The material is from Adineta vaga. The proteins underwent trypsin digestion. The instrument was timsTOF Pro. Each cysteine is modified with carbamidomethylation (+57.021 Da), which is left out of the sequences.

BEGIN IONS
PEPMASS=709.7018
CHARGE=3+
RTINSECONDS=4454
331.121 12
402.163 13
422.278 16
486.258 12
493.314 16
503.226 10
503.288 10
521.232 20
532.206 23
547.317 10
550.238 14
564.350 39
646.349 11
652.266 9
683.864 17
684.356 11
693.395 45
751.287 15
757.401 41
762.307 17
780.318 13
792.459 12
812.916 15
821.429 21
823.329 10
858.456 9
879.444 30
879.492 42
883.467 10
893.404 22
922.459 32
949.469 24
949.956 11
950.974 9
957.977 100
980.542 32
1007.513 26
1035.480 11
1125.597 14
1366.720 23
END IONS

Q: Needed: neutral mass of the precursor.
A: Mass (neutral) 2126.084 Da, computed as (m/z − 1.00728) × 3.

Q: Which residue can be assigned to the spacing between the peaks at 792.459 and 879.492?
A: The interval measures 87.033 and matches serine (S), residue mass 87.032.

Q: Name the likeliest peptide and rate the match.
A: LVASDQFGTDLTSVEAAFKK
Match probability: 99%

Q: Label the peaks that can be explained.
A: 422.278 = y3+ | 493.314 = y4+ | 564.350 = y5+ | 693.395 = y6+ | 792.459 = y7+ | 879.492 = y8+ | 980.542 = y9+ | 547.317 = y10++ | 1366.720 = y13+ | 683.864 = y13++ | 757.401 = y14++ | 821.429 = y15++ | 922.459 = y17++ | 957.977 = y18++ | 1007.513 = y19++ | 486.258 = b5+ | 646.349 = y12-H2O++ | 812.916 = y15-NH3++ | 949.469 = y18-NH3++ | 402.163 = int(ASDQ)

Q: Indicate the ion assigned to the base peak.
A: m/z 957.977, ion y18++, the last 18 residues (ASDQFGTDLTSVEAAFKK), charge 2+.